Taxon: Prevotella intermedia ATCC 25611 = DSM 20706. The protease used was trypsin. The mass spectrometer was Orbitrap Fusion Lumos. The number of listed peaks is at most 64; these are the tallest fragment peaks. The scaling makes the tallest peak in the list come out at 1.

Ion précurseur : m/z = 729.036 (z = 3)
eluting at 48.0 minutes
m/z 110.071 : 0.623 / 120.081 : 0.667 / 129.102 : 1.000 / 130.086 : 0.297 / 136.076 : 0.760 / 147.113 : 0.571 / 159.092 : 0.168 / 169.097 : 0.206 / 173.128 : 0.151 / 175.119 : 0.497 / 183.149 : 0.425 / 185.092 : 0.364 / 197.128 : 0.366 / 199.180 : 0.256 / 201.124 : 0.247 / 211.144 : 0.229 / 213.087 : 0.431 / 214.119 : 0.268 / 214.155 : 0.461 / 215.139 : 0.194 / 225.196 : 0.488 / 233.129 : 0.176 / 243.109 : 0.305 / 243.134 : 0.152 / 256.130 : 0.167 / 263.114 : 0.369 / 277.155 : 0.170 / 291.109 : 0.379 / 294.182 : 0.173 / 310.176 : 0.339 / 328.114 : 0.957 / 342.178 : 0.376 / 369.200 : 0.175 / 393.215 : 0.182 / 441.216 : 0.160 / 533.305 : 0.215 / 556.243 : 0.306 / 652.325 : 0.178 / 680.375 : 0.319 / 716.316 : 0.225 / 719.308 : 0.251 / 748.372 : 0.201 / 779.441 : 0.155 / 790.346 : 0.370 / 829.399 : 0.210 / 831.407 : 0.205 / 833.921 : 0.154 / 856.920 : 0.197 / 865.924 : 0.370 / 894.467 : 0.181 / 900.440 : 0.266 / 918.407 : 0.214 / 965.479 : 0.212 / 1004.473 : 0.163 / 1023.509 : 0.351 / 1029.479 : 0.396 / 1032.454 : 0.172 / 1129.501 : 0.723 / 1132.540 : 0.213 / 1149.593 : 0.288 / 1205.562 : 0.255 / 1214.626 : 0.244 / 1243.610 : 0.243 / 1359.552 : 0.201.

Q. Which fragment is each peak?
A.
110.071	imm H
175.119	y(1)
214.119	b(2)
342.178	b(3)
369.200	y(2)
716.316	y(5)
829.399	y(6)
833.921	y(15)-CH4SO^2
856.920	y(15)-H2O^2
865.924	y(15)^2
900.440	y(7)
965.479	y(8)-CH4SO
1029.479	y(8)
1243.610	y(10)

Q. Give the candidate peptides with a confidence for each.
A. VNQIGSLTETLEAIEM[+15.9949]AH[+57.0215]R (0.90)

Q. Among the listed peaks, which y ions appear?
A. y1, y2, y5, y6, y7, y8, y10 and y15.

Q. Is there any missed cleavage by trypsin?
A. No, none.

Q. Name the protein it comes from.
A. Enolase (eno, A0A2A6EF08), residues 350 to 368.